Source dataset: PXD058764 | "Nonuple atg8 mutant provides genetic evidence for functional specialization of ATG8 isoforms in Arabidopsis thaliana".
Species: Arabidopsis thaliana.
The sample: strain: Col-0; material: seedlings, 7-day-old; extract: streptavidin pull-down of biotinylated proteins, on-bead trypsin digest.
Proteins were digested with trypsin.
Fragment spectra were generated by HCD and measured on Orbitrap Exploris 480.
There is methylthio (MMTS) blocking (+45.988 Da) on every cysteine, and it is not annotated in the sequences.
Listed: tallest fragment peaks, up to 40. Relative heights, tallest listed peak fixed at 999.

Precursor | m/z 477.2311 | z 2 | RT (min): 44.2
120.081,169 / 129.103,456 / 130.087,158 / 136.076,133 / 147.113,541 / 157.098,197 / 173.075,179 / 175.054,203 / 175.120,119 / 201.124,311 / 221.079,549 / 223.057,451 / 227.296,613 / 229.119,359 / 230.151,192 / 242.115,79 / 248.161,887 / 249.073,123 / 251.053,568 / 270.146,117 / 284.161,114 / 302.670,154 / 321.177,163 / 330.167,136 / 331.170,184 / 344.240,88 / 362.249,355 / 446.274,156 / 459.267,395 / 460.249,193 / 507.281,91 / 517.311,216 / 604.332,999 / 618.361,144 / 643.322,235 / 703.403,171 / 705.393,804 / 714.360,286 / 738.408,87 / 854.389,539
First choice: VCSTASIAR (prob. 99%)
Molecular formula: C37H68N12O13S2 | Calculated mass: 952.4470 Da | Explained intensity: 22% | Backbone bonds with an ion: 6 of 8 | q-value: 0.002 | Neutral mass: 952.448 Da | Order not fixed by the main ion series: S6-A8
Assigned peaks: {"y1": 175.120, "y4": 446.274, "y5": 517.311, "y6": 618.361, "y7": 705.393, "y8": 854.389, "b2": 249.073, "a2": 221.079}